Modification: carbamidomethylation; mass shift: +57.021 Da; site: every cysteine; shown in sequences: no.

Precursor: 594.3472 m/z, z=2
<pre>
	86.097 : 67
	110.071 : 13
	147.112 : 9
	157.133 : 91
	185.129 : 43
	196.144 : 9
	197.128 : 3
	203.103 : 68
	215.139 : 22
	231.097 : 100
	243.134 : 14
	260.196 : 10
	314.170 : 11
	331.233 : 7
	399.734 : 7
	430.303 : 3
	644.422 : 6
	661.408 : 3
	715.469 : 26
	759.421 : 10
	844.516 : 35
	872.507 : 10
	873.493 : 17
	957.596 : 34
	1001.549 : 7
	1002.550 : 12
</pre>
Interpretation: TEIEATLVALK (0.99)
Modified residues: none; Molecular formula: C53H94N12O18; Theoretical neutral mass: 1186.6809 Da; Mass error: -0.9 ppm; Matched intensity: 85%; Bonds covered: 7 of 10; Protein match: YecA family protein (PP_4517, Q88EE8); Residues: 66-76; Organism: Pseudomonas putida; Measured neutral mass: 1186.680 Da
Marked peaks:
147.112 → y1
260.196 → y2
331.233 → y3
430.303 → y4
715.469 → y7
844.516 → y8
957.596 → y9
231.097 → b2
203.103 → a2
157.133 → int. AL-CO
185.129 → int. AL
197.128 → int. TL-H2O
215.139 → int. TL
243.134 → int. EI
314.170 → int. IEA
86.097 → imm. L/I

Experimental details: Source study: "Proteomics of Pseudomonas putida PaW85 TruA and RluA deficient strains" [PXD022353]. Source organism: Pseudomonas putida KT2440. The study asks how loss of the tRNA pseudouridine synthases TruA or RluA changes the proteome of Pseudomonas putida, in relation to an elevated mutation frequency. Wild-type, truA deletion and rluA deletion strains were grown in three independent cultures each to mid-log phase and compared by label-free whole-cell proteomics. Recorded for this sample: strain: PaW85 (KT2440 isogenic); material: whole cells; genotype: wild type; medium: M9 glucose + casamino acids; time: mid-log phase. Digest: trypsin. Acquisition instrument: LTQ Orbitrap XL.